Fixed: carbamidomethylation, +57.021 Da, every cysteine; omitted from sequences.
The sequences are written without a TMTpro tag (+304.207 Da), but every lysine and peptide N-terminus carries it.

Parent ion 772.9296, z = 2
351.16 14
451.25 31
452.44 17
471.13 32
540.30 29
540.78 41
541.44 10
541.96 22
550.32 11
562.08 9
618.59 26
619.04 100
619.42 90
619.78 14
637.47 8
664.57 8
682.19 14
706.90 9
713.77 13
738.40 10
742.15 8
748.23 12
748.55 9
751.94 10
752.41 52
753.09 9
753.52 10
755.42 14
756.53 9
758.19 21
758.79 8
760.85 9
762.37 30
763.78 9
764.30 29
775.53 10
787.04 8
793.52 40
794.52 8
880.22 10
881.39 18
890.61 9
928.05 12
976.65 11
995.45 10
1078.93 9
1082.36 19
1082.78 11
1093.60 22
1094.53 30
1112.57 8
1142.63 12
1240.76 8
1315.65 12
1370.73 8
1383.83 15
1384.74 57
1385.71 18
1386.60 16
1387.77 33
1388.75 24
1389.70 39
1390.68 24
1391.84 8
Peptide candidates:
#1 FANDENVK (99%)
Modified residues: only the fixed ones
Chemical formula: C56[13C]14H111N13[15N]4O21
Explained intensity: 26%
Bond coverage: 6 of 7
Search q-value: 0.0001
From protein: Lysophosphatidylserine lipase ABHD12 (ABHD12, Q8N2K0)
Protein positions: 312-319
Peak assignments: y1 451.25 | y2 550.32 | b3-H2O 619.42 | b3 637.47 | y3 664.57 | b4 752.41 | y4 793.52 | y4 13C 794.52 | b5 881.39 | b6 995.45 | y7 1093.60 | b7 1094.53

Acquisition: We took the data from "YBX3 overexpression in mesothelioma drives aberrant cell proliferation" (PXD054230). Source organism: Homo sapiens. Sample conditions: material: cultured cells; mixed conditions: mesothelioma patient-derived cell lines 7T, 8T, 13T and healthy primary control cells. Proteins were cut into peptides with trypsin. The mass spectrometer used was Orbitrap Fusion Lumos, with CID as the fragmentation method. Fragment tolerance: 0.5 m/z.